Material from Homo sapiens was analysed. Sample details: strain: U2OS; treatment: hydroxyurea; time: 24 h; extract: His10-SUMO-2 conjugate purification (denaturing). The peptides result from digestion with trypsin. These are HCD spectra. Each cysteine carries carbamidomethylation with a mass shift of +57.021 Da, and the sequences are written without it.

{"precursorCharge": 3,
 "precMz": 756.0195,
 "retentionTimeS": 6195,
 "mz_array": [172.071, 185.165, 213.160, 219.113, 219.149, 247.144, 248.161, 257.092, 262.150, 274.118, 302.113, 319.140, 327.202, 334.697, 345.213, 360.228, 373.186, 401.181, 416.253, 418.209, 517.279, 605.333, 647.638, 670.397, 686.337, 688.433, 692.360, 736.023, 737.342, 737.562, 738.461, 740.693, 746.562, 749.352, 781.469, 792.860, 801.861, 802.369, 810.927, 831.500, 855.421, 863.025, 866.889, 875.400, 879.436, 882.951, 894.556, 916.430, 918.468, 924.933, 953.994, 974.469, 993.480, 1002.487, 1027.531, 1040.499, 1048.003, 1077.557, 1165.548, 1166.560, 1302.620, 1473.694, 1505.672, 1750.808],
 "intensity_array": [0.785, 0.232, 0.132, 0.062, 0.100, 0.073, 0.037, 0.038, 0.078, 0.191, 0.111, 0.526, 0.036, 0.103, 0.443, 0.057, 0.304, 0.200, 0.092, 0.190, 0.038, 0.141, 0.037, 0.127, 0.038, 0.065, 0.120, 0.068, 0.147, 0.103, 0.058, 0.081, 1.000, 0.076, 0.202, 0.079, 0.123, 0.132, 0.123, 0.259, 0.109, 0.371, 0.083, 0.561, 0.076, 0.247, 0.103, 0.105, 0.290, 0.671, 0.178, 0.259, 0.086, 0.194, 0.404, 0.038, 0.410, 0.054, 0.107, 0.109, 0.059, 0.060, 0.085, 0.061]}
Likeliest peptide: (carb)-QFVVFEGNHYFYSPYPTK 90%
Formula: C110H144N24O29; Calculated mass: 2265.0531 Da; Error: -7.2 ppm; From protein: Dolichyl-diphosphooligosaccharide--protein glycosyltransferase subunit 1 (RPN1, P04843); Location: 152-169; Taxon: Homo sapiens
Matched peaks: b1 (172.071), internal-FV-CO (219.149), internal-FV (247.144), y2 (248.161), b2-NH3 (302.113), b2 (319.140), y3-H2O (327.202), y3 (345.213), b3-NH3 (401.181), b3 (418.209), b4 (517.279), y5 (605.333), y6 (692.360), y12++ (737.342), y13-H2O++ (792.860), y13++ (801.861), y13++ iso1 (802.369), y7 (855.421), y14-NH3++ (866.889), y14++ (875.400), y15++ (924.933), y16++ (974.469), y8 (1002.487), y17++ (1048.003), y9 (1165.548), y9 iso1 (1166.560), y10 (1302.620), y12 (1473.694)